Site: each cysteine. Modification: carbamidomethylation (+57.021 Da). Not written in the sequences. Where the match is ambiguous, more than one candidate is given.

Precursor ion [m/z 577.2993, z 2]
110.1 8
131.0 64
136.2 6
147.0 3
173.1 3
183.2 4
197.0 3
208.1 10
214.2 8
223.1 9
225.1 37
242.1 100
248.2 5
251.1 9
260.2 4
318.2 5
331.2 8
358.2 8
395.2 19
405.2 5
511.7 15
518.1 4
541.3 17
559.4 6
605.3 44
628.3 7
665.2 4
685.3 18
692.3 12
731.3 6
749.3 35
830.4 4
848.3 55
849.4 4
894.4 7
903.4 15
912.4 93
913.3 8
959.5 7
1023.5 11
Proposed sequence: LQYGSPIM[Oxidation]TK - 99%
Molecular formula: C51H84N12O16S | Calculated monoisotopic mass: 1152.5849 Da | Precursor error: -0.7 ppm | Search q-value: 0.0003 | Source protein: Putative major capsid protein (SPN3US_0075, G5DEG8) | Residues the ladder does not order: L1-Q2, P6-I7
Matched peaks: Y immonium (136.2) | y1 (147.0) | a2 (214.2) | b2-NH3 (225.1) | b2 (242.1) | y2 (248.2) | y3 (395.2) | b3 (405.2) | y9-H2O++ (511.7) | y5 (605.3) | b6-H2O (628.3) | y6 (692.3) | y7-H2O (731.3) | y7 (749.3) | y8-H2O (894.4) | y8 (912.4) | y8 13C (913.3) | y9-NH3 (1023.5)

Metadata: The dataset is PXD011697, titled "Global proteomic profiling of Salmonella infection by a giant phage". Organism(s): Salmonella phage SPN3US. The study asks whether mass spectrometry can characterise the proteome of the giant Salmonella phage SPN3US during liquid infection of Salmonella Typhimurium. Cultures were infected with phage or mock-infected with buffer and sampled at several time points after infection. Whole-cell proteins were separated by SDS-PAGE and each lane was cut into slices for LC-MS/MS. Proteins were proteolysed with trypsin. MS/MS acquired on Orbitrap Fusion Lumos. Fragments were measured at unit resolution, so match them within 0.5 m/z.